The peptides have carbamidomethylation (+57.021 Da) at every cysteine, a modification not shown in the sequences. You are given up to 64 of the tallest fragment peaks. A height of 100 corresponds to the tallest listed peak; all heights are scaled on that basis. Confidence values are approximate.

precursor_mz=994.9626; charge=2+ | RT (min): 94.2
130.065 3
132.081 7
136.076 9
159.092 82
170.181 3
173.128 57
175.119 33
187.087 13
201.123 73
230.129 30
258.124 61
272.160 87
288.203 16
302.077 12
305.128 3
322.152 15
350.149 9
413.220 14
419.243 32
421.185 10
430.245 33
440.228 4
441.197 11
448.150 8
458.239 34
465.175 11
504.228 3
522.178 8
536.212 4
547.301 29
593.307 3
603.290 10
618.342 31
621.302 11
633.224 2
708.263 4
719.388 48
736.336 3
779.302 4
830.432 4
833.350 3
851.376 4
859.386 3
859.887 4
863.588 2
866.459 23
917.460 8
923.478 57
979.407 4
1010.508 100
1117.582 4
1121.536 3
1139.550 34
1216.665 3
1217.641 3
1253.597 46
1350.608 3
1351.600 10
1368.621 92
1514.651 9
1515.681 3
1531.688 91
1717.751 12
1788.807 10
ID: TVAWYDNESGFTAQMIR
How sure: secure
Mods: none
Monoisotopic mass: 1987.9098 Da
Error: +0.4 ppm
Explained intensity: 91%
Neutral mass: 1987.911 Da
What each peak is: 136.08 [imm(Y)] | 159.09 [imm(W)] | 173.13 [a2] | 175.12 [y1] | 201.12 [b2] | 230.13 [internal-AW-28] | 258.12 [internal-AW] | 272.16 [b3] | 288.20 [y2] | 322.15 [internal-WY-28] | 350.15 [internal-WY] | 419.24 [y3] | 421.19 [internal-AWY] | 430.25 [a4] | 440.23 [b4-18] | 458.24 [b4] | 465.18 [internal-WYD] | 536.21 [internal-AWYD] | 547.30 [y4] | 593.31 [a5] | 603.29 [b5-18] | 618.34 [y5] | 621.30 [b5] | 719.39 [y6] | 736.34 [b6] | 833.35 [b7-17] | 859.39 [y14^2+] | 859.89 [y14^2+ isotope] | 866.46 [y7] | 923.48 [y8] | 979.41 [b8] | 1010.51 [y9] | 1121.54 [y10-18] | 1139.55 [y10] | 1253.60 [y11] | 1350.61 [y12-18] | 1351.60 [y12-17] | 1368.62 [y12] | 1514.65 [y13-17] | 1531.69 [y13] | 1717.75 [y14] | 1788.81 [y15]

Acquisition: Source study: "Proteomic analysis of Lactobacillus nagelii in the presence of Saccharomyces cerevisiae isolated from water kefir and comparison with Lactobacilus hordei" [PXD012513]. Experimental condition: organism: Liquorilactobacillus hordei; strain: TMW 1.1822; material: whole culture cells; treatment: none (single culture); time: 10 hour; medium: water kefir medium. Proteolysis: trypsin. Tandem mass spectra were obtained on Q Exactive HF by means of HCD fragmentation.